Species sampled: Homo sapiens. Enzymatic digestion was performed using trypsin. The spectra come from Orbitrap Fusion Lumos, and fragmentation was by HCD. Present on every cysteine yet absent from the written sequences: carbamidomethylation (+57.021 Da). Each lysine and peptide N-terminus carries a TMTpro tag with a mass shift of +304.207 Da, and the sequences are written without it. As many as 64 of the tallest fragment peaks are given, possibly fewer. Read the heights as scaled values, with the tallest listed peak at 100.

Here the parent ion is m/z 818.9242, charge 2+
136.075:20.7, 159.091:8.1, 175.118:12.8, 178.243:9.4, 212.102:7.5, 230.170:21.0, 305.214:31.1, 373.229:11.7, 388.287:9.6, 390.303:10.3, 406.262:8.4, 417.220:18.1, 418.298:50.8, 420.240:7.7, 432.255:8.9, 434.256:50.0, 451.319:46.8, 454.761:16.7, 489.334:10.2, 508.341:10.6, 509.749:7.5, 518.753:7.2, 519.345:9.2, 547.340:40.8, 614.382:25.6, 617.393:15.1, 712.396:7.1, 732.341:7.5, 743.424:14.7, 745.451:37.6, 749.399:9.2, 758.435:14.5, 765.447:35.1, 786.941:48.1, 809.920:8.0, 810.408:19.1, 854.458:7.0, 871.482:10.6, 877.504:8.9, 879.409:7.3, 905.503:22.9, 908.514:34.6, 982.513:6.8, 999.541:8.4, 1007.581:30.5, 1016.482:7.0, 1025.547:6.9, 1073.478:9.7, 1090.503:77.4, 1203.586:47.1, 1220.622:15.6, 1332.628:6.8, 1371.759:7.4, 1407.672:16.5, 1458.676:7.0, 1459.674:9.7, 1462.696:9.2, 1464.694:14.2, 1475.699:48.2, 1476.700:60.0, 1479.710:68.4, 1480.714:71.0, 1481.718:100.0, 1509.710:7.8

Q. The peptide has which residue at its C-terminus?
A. That is arginine (R).

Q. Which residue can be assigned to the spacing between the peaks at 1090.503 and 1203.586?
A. Gap of 113.083 observed, consistent with residue mass 113.084 for leucine or isoleucine (L/I).

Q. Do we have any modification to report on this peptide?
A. The answer is no.

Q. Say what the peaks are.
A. 1090.50 -> y8, 434.26 -> b1, 1203.59 -> y9, 547.34 -> b2, 305.21 -> whole tag, 905.50 -> b5, 810.41 -> p-NH3 2+, 417.22 -> y3, 1220.62 -> b7, 758.44 -> b4, 175.12 -> y1, 1073.48 -> y8-NH3, 519.35 -> a2, 877.50 -> a5, 406.26 -> a1, 159.09 -> W immonium, 809.92 -> p-H2O 2+, 732.34 -> y5, 879.41 -> y6

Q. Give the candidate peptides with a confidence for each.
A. {"ELPNFWEQNR": "confident"}

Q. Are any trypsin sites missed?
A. Zero.

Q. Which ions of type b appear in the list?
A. b1, b2, b4, b5 and b7.

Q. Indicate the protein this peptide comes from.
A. Carboxypeptidase D (CPD, O75976), residues 773 to 782.